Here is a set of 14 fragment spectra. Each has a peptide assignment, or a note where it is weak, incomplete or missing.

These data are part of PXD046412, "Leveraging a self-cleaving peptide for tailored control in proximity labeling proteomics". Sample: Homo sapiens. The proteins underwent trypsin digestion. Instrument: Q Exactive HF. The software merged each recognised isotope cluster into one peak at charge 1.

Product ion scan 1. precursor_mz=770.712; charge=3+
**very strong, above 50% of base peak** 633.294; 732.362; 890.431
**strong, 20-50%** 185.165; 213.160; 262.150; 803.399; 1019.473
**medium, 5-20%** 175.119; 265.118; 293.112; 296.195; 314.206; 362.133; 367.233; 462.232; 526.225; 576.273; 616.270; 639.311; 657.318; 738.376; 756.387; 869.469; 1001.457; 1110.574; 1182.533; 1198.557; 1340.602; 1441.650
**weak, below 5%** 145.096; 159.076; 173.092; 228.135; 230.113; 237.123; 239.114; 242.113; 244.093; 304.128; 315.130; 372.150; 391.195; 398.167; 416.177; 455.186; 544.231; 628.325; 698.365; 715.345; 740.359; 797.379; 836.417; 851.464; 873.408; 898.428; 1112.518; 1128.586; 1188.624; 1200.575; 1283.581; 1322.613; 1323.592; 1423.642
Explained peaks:
b8: 756.387
y1: 175.119
b8-H2O: 738.376
y4: 544.231
Rank 1: LQEASGVADALQARLDQAC[+58.0055]HR
Est. probability: 0.60

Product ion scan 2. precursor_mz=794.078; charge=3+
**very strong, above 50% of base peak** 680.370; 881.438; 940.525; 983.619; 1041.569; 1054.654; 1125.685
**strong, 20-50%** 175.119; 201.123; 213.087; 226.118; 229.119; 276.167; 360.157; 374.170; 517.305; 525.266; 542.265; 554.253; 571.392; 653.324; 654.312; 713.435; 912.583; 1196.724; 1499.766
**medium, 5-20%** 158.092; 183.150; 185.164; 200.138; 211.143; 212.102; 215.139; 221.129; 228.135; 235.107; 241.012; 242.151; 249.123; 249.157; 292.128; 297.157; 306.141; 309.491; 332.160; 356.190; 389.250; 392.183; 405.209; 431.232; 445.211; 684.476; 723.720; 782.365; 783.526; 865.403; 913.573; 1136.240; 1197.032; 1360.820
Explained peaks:
y5: 680.370
b9: 881.438
y7: 940.525
y8: 1041.569
a2: 201.123
y1: 175.119
b2: 229.119
internal PDF: 360.157
y4: 517.305
y12: 1499.766
internal PGAAEQ: 554.253
internal PGA: 226.118
b7: 654.312
b6: 525.266
y2: 276.167
y3: 389.250
internal PGAA: 297.157
b8: 782.365
y1-NH3: 158.092
Rank 1: LDPGAAEQVPDFVTFLYQITR
Est. probability: 0.99
PTMs: none
Bonds covered: 12 of 20

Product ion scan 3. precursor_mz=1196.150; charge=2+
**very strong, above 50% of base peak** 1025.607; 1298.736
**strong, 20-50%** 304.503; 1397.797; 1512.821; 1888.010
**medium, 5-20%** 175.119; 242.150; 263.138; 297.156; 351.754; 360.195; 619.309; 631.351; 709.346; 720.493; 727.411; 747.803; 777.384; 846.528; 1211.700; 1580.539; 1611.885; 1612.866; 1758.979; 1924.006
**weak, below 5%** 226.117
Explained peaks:
y10: 1025.607
y13: 1298.736
y15: 1512.821
y14: 1397.797
y18: 1888.010
b3: 242.150
y6: 631.351
y12: 1211.700
y16: 1611.885
y17: 1758.979
y1: 175.119
internal YV: 263.138
y7-NH3: 727.411
y3: 360.195
Rank 1: GIAYVEFVDVSSVPLAIGLTGQR
Est. probability: 0.99
PTMs: none
Bonds covered: 12 of 22

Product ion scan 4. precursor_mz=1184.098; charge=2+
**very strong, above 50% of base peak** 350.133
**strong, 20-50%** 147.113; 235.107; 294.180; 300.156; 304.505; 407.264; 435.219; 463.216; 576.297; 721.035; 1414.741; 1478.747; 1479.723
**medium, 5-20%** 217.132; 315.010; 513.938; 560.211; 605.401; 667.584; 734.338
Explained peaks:
b3: 350.133
y2: 294.180
y1: 147.113
y14: 1478.747
b2: 235.107
b4: 463.216
b5: 576.297
internal ADL: 300.156
y3: 407.264
y5: 605.401
Rank 1: YADLLQANPLDTGAM[+15.9949]GDVVIFK
Est. probability: 0.90
PTMs: oxidation on M15
Bonds covered: 9 of 21

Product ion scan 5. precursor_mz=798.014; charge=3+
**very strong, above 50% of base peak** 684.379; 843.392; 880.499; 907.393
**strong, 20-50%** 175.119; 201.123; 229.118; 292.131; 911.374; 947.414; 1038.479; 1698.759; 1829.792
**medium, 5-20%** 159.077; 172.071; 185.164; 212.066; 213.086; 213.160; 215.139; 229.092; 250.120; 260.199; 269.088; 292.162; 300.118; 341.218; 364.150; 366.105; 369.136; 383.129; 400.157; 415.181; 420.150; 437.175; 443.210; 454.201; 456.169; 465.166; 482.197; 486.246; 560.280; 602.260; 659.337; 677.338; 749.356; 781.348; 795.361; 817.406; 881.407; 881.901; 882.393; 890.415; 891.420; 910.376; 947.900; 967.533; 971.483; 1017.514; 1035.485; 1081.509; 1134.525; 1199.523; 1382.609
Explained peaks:
y9: 907.393
y9-CH4SO: 843.392
y1: 175.119
y17^2: 947.414
y16-CH4SO: 1698.759
y10-CH4SO: 971.483
y10: 1035.485
b5-NH3: 482.197
b4-NH3: 383.129
y9^2: 454.201
b2: 172.071
y14^2: 781.348
y14-CH4SO^2: 749.356
internal YEA: 364.150
b3-NH3: 269.088
b4: 400.157
Rank 1: GNNNVMSNYEAYKPSTGAM[+15.9949]GDR
Est. probability: 0.90
PTMs: oxidation on M19
Bonds covered: 7 of 21

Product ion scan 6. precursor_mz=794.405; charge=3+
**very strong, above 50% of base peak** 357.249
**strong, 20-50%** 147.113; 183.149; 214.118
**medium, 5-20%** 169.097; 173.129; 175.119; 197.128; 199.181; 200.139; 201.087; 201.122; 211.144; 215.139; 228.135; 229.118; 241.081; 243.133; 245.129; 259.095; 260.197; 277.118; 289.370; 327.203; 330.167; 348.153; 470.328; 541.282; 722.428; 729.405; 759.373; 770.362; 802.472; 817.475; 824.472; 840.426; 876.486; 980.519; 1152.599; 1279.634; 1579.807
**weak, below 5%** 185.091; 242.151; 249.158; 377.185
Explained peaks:
y3: 357.249
y1: 147.113
b2: 214.118
internal IP-CO: 183.149
internal IP: 211.144
b3: 327.203
y7: 817.475
y4: 470.328
internal FE: 277.118
internal TV: 201.122
internal NL: 228.135
internal EA: 201.087
internal LE: 243.133
internal LE-CO: 215.139
internal FEA: 348.153
internal EE-H2O: 241.081
b5-H2O: 541.282
y2: 260.197
b8-H2O: 840.426
y10: 1152.599
internal NL-CO: 200.139
internal TV-CO: 173.129
internal TVE: 330.167
internal VE: 229.118
internal EE: 259.095
Rank 1: VNLMTVEALEEGDYFEAIPLK
Est. probability: 0.90
PTMs: none
Bonds covered: 8 of 20

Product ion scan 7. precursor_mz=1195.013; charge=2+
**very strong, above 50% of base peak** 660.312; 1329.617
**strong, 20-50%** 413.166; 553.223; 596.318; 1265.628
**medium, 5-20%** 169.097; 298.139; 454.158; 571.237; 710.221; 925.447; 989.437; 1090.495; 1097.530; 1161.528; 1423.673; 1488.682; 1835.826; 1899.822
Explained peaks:
y14: 1329.617
y6: 660.312
internal PAED: 413.166
internal PAE: 298.139
y10: 989.437
y10-CH4SO: 925.447
internal PA: 169.097
internal PAEDGT: 571.237
y11: 1090.495
y12-CH4SO: 1097.530
y20: 1899.822
y12: 1161.528
Rank 1: SEDGTPAEDGTPAATGGSQPPSM[+15.9949]GR
Est. probability: 0.90
PTMs: oxidation on M23
Bonds covered: 6 of 24

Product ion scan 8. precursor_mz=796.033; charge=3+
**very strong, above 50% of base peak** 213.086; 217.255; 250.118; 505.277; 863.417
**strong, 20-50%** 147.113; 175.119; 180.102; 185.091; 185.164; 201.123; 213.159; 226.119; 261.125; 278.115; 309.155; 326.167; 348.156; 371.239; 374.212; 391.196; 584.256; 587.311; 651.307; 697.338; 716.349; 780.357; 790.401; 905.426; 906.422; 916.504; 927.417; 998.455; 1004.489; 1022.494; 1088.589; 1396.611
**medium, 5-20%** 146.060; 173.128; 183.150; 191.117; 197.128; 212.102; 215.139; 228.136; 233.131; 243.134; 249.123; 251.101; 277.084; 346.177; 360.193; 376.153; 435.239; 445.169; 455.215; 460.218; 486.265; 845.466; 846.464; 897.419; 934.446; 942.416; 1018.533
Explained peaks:
a2: 250.118
y5-CH4SO: 587.311
b3: 391.196
y5: 651.307
y7: 927.417
y1: 175.119
b2: 278.115
y8: 998.455
y6: 780.357
y3-CH4SO: 371.239
y4-CH4SO: 486.265
y7-H2O^2: 455.215
b4-H2O: 460.218
y3: 435.239
Rank 1: NYLSYLTAPDYSAFETDIM[+15.9949]R
Est. probability: 0.90
PTMs: oxidation on M19
Bonds covered: 8 of 19

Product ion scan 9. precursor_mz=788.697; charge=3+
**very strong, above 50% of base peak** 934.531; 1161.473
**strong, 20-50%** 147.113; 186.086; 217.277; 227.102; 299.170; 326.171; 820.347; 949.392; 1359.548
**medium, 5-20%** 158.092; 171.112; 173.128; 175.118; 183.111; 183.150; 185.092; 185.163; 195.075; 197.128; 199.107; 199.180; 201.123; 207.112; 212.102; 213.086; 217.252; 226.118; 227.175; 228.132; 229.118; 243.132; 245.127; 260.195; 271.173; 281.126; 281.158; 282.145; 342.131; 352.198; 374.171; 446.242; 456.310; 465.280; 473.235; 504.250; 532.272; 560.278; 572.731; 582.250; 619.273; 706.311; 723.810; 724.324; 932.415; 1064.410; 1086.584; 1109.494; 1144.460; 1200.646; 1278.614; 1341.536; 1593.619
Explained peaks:
y10: 1161.473
b3: 299.170
internal PE: 227.102
internal PEV: 326.171
b2: 186.086
y7: 820.347
y8: 949.392
a2: 158.092
internal PT: 199.107
y1: 175.118
y4: 504.250
y6: 706.311
y9: 1064.410
a3: 271.173
internal SP: 185.092
internal PT-CO: 171.112
internal PD: 213.086
y2-NH3: 245.127
internal EV-CO: 201.123
internal EV: 229.118
internal FPE: 374.171
y5: 619.273
y10-NH3^2: 572.731
b4: 446.242
b3-H2O: 281.158
y10-NH3: 1144.460
internal FPEV: 473.235
y13^2: 723.810
b3-NH3: 282.145
Rank 1: NALFPEVFSPTPDENSDQNSR
Est. probability: 0.99
PTMs: none
Bonds covered: 12 of 20

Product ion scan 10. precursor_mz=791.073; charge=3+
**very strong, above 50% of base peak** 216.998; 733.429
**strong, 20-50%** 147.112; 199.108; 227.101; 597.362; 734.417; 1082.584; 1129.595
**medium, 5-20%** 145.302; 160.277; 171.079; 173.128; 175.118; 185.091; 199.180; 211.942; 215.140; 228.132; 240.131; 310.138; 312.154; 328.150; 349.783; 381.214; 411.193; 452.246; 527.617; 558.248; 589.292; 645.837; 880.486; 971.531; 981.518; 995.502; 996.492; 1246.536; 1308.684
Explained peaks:
y7: 733.429
y10: 1082.584
y1: 147.112
y8: 880.486
internal PET-H2O: 310.138
internal PET: 328.150
y12: 1308.684
y3: 381.214
y12-H2O^2: 645.837
y4: 452.246
a2: 173.128
Rank 1: VTTFVSEDALPETTFPALASFK
Est. probability: 0.90
PTMs: none
Bonds covered: 7 of 21

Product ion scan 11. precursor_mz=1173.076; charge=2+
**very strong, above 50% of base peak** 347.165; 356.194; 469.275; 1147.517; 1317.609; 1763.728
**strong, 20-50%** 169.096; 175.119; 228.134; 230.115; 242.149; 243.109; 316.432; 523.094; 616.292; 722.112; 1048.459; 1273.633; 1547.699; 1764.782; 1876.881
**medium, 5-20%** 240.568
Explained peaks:
b3: 356.194
y10: 1147.517
y3: 347.165
b4: 469.275
y12: 1317.609
y1: 175.119
y9: 1048.459
internal NQ: 243.109
y14: 1547.699
y17: 1876.881
b2: 228.134
internal QL: 242.149
Rank 1: INQLISETEAVVTNELEDGDR
Est. probability: 0.90
PTMs: none
Bonds covered: 9 of 20

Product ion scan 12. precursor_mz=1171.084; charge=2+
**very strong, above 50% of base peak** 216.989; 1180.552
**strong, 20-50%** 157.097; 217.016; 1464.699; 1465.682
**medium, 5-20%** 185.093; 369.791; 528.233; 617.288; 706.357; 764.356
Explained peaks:
y10: 1180.552
y13: 1464.699
a2: 157.097
y6: 706.357
b7: 764.356
b5-H2O: 528.233
b6: 617.288
b2: 185.093
Rank 1: SPPYTAFLGNLPYDVTEESIK
Est. probability: 0.90
PTMs: none
Bonds covered: 6 of 20

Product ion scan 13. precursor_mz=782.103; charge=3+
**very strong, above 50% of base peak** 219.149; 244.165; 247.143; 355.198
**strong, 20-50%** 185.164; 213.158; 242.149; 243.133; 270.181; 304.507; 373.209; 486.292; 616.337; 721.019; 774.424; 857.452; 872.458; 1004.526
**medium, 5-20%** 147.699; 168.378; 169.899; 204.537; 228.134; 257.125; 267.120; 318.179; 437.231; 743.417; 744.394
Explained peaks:
y2: 244.165
a2: 219.149
b2: 247.143
y3-H2O: 355.198
internal LE: 243.133
b9: 872.458
y9: 1004.526
y8: 857.452
y4: 486.292
internal LQ: 242.149
b7: 616.337
y3: 373.209
internal QQ: 257.125
y7: 743.417
b8: 744.394
b3: 318.179
internal GGL: 228.134
Rank 1: FVAAGGLQQLLEIFNSGILEPK
Est. probability: 0.90
PTMs: none
Bonds covered: 11 of 21

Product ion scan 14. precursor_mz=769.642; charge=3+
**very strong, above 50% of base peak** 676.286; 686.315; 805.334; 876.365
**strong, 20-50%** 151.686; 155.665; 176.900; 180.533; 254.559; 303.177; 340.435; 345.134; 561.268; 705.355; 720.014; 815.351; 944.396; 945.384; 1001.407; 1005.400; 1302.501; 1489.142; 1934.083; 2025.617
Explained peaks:
y5: 676.286
y7: 876.365
b6: 686.315
y6: 805.334
b8: 944.396
b9: 1001.407
y8: 1005.400
b12: 1302.501
b7: 815.351
y4: 561.268
y2: 303.177
Rank 1: VREEGDEEGEGDEAEDEEQR
Est. probability: 0.99
PTMs: none
Bonds covered: 10 of 19